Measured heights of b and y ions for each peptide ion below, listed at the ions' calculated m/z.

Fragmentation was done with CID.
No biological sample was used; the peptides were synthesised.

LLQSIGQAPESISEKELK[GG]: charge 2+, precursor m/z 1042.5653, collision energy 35
-----
* 355.234 | 2 "b3"
* 374.240 | 7 "y2"
* 442.266 | 2 "b4"
* 503.282 | 2 "y3"
* 555.350 | 4 "b5"
* 588.809 | 1 "y9++"
* 612.372 | 3 "b6"
* 631.377 | 10 "y4"
* 637.335 | 2 "y10++"
* 740.430 | 5 "b7"
* 760.420 | 5 "y5"
* 765.394 | 2 "y13++"
* 811.467 | 18 "b8"
* 821.936 | 3 "y14++"
* 847.452 | 33 "y6"
* 865.452 | 7 "y15++"
* 912.491 | 5 "b17++"
* 929.481 | 8 "y16++"
* 960.536 | 6 "y7"
* 986.023 | 25 "y17++"
* 1047.568 | 3 "y8"
* 1124.595 | 2 "b11"
* 1176.611 | 2 "y9"
* 1237.679 | 6 "b12"
* 1273.663 | 100 "y10"
* 1324.711 | 2 "b13"
* 1344.701 | 37 "y11"
* 1453.753 | 4 "b14"
* 1472.759 | 5 "y12"
* 1529.781 | 45 "y13"
* 1581.848 | 3 "b15"
* 1642.865 | 3 "y14"
* 1710.891 | 10 "b16"
* 1729.897 | 6 "y15"
* 1823.975 | 19 "b17"
-----

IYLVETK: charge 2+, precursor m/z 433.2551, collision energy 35
-----
* 248.160 | 6 "y2"
* 277.155 | 39 "b2"
* 377.203 | 3 "y3"
* 390.239 | 8 "b3"
* 476.271 | 14 "y4"
* 489.307 | 2 "b4"
* 589.356 | 100 "y5"
* 618.350 | 3 "b5"
* 752.419 | 12 "y6"
-----

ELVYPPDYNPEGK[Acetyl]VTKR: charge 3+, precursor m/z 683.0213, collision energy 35
-----
* 243.134 | 4 "b2"
* 342.202 | 6 "b3"
* 505.266 | 7 "b4"
* 602.318 | 2 "b5"
* 617.333 | 2 "y10++"
* 673.436 | 2 "y5"
* 674.846 | 2 "y11++"
* 723.373 | 7 "y12++"
* 771.899 | 100 "y13++"
* 772.867 | 44 "b13++"
* 853.431 | 42 "y14++"
* 902.965 | 16 "y15++"
-----

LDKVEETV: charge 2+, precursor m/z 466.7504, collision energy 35
-----
* 219.134 | 43 "y2"
* 228.644 | 1 "b4++"
* 229.118 | 29 "b2"
* 293.166 | 1 "b5++"
* 348.177 | 21 "y3"
* 352.695 | 2 "y6++"
* 357.213 | 20 "b3"
* 357.687 | 6 "b6++"
* 408.211 | 73 "b7++"
* 410.208 | 6 "y7++"
* 456.282 | 21 "b4"
* 477.219 | 6 "y4"
* 576.288 | 16 "y5"
* 585.324 | 52 "b5"
* 704.383 | 62 "y6"
* 714.367 | 66 "b6"
* 815.415 | 100 "b7"
* 819.409 | 24 "y7"
-----

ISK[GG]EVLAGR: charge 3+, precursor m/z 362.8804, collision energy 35
-----
* 152.092 | 3 "y3++"
* 175.119 | 1 "y1"
* 201.123 | 4 "b2"
* 208.634 | 25 "y4++"
* 232.140 | 32 "y2"
* 258.169 | 6 "y5++"
* 286.656 | 5 "b4++"
* 303.178 | 100 "y3"
* 322.690 | 46 "y6++"
* 336.190 | 37 "b5++"
* 392.732 | 51 "b6++"
* 416.262 | 53 "y4"
* 428.250 | 30 "b7++"
* 443.261 | 11 "b3"
* 487.275 | 20 "y8++"
* 515.330 | 5 "y5"
* 572.304 | 7 "b4"
* 671.372 | 23 "b5"
* 784.456 | 2 "b6"
-----